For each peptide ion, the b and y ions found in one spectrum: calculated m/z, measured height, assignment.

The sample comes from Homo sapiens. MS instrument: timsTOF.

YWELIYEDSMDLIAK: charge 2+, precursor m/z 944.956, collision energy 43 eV
    218.150 <212> y2+
    331.234 <178> y3+
    350.150 <321> b2+
    479.193 <668> b3+
    559.345 <230> y5+
    592.277 <923> b4+
    690.385 <88> y6+
    705.361 <269> b5+
    777.417 <264> y7+
    868.424 <167> b6+
    892.444 <196> y8+
    997.467 <95> b7+
    1021.487 <203> y9+
    1184.550 <1000> y10+
    1297.634 <61> y11+
    1410.719 <235> y12+
    1445.593 <120> b11+
    1539.761 <95> y13+

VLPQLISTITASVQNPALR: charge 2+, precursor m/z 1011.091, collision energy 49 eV
    213.160 <670> b2+
    288.203 <644> y2+
    438.271 <576> b4+
    456.293 <267> y4+
    551.355 <403> b5+
    570.336 <576> y5+
    664.439 <654> b6+
    698.394 <633> y6+
    751.471 <199> b7+
    797.463 <581> y7+
    852.519 <372> b8+
    884.495 <681> y8+
    955.532 <1000> y9+
    965.603 <351> b9+
    1056.580 <848> y10+
    1066.651 <456> b10+
    1137.688 <361> b11+
    1169.664 <152> y11+
    1224.720 <450> b12+
    1270.711 <183> y12+
    1357.743 <555> y13+
    1470.828 <209> y14+
    1583.911 <319> y15+

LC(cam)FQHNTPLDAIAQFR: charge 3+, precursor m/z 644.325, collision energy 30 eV
    322.187 <172> y2+
    343.658 <110> b5++
    421.190 <220> b3+
    450.246 <513> y3+
    451.203 <458> b7++
    499.729 <630> b8++
    515.788 <861> y9++
    521.283 <1000> y4+
    549.249 <253> b4+
    566.311 <370> y10++
    613.785 <480> b10++
    634.367 <135> y5+
    649.303 <337> b11++
    691.862 <454> y12++
    705.404 <253> y6+
    800.351 <106> b6+
    820.431 <366> y7+
    829.426 <311> y14++
    878.927 <125> b15++
    901.398 <656> b7+
    909.441 <410> y15++
    933.515 <238> y8+
    1030.568 <293> y9+
    1111.535 <209> b9+
    1297.599 <253> b11+

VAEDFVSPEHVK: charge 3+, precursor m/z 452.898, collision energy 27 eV
    246.181 <491> y2+
    300.155 <503> b3+
    305.171 <1000> y5++
    383.240 <533> y3+
    398.222 <630> y7++
    415.182 <576> b4+
    512.283 <321> y4+
    562.251 <455> b5+
    609.336 <594> y5+
    629.309 <303> y11++
    661.319 <563> b6+
    696.367 <503> y6+
    748.351 <279> b7+
    795.436 <315> y7+
    942.504 <685> y8+
    1057.531 <388> y9+

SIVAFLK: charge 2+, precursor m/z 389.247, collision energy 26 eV
    260.197 <172> y2+
    300.192 <209> b3+
    407.265 <341> y3+
    478.302 <335> y4+
    577.371 <1000> y5+
    690.455 <188> y6+

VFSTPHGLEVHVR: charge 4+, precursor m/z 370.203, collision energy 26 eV
    274.187 <484> y2+
    411.246 <958> y3+
    473.764 <724> y8++
    510.315 <947> y4+
    522.291 <877> y9++
    572.815 <335> y10++
    639.357 <213> y5+
    752.441 <367> y6+
    809.463 <1000> y7+
    946.522 <255> y8+
    968.484 <255> b9+
    1043.574 <314> y9+

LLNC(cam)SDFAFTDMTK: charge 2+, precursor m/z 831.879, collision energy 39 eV
    227.175 <517> b2+
    248.160 <405> y2+
    341.218 <215> b3+
    379.201 <1000> y3+
    494.228 <429> y4+
    501.249 <385> b4+
    588.281 <897> b5+
    595.276 <839> y5+
    703.308 <507> b6+
    742.344 <259> y6+
    813.381 <571> y7+
    850.376 <200> b7+
    921.413 <190> b8+
    960.450 <327> y8+
    1068.482 <332> b9+
    1075.476 <219> y9+
    1162.509 <375> y10+
    1169.530 <429> b10+
    1284.557 <380> b11+
    1322.539 <361> y11+
    1436.582 <263> y12+
    1549.666 <239> y13+

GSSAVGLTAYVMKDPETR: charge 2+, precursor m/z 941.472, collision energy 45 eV
    232.093 <173> b3+
    276.167 <419> y2+
    303.130 <387> b4+
    402.198 <142> b5+
    405.209 <399> y3+
    459.220 <451> b6+
    502.262 <1000> y4+
    572.304 <159> b7+
    617.289 <489> y5+
    673.352 <558> b8+
    744.389 <220> b9+
    745.384 <416> y6+
    876.424 <555> y7+
    907.452 <121> b10+
    975.493 <223> y8+
    1006.520 <107> b11+
    1137.561 <121> b12+
    1138.556 <260> y9+
    1209.593 <217> y10+
    1265.656 <124> b13+
    1310.641 <139> y11+
    1380.683 <168> b14+

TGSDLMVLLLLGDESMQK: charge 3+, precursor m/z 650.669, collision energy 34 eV
    247.126 <1000> y4++
    605.260 <932> b6+
    704.328 <728> b7+
    737.313 <447> y6+
    794.335 <466> y7+
    817.412 <602> b8+
    907.419 <427> y8+
    930.496 <320> b9+
    1020.503 <291> y9+
    1133.587 <408> y10+
    1544.788 <330> b15+

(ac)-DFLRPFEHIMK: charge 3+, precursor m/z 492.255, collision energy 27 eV
    305.113 <356> b2+
    528.296 <410> y4+
    529.284 <444> y8++
    542.764 <478> b8++
    574.298 <249> b4+
    585.826 <1000> y9++
    657.339 <542> y5+
    659.360 <375> y10++
    818.420 <117> b6+
    947.462 <254> b7+